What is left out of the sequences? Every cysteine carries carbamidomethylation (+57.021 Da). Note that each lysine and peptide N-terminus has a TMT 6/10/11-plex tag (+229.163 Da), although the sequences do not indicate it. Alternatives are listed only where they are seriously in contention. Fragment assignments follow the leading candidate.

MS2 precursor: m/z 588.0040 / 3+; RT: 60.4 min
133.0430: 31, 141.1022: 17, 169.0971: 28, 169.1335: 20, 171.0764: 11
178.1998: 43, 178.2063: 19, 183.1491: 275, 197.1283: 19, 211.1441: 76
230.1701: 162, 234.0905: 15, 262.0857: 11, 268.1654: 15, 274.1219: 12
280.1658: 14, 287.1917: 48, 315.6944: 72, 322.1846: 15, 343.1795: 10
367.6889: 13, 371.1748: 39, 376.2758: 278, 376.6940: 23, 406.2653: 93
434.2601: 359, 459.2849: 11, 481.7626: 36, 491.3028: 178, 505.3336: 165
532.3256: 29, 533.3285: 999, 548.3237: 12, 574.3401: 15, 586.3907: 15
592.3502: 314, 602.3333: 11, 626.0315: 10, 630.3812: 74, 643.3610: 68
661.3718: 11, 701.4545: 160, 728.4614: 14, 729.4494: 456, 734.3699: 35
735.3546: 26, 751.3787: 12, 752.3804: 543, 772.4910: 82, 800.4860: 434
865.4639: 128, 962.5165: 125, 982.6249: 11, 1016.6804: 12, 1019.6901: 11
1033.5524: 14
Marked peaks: 376.2758 = y1 +K; 491.3028 = y2 +D; 592.3502 = y3 +T; 752.3804 = y4 +C; 376.6940 = y4^2; 865.4639 = y5 +I; 962.5165 = y6 +P; 481.7626 = y6^2; 1033.5524 = y7 +A; 287.1917 = b1 +G; 434.2601 = b2 +F; 533.3285 = b3 +V; 630.3812 = b4 +P; 729.4494 = b5 +V; 800.4860 = b6 +A; 574.3401 = y3-H2O; 734.3699 = y4-H2O; 735.3546 = y4-NH3; 367.6889 = y4-H2O^2; 406.2653 = a2; 505.3336 = a3; 701.4545 = a5; 772.4910 = a6; 141.1022 = internal-AP-CO; 169.0971 = internal-AP; 169.1335 = internal-VP-CO; 183.1491 = internal-PI-CO; 197.1283 = internal-VP; 211.1441 = internal-PI; 234.0905 = internal-CT-CO; 262.0857 = internal-CT; 268.1654 = internal-PVA; 274.1219 = internal-IC; 371.1748 = internal-PIC; 133.0430 = imm C(cam); 230.1701 = tag ion
Putative peptide: GFVPVAPICTDK (almost certain)
Modified residues: only the fixed ones; Theoretical neutral mass: 1760.9901 Da; Error: +0.1 ppm; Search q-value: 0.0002; Protein match: Putative protein-lysine deacylase ABHD14B (Abhd14b, Q8VCR7); Position in protein: 130-141; Protein's organism: Mus musculus; Order taken from the database: none

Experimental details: Derived from Mus musculus. Peptides were produced with trypsin as the protease. How were the spectra acquired? On Orbitrap Fusion Lumos, using HCD.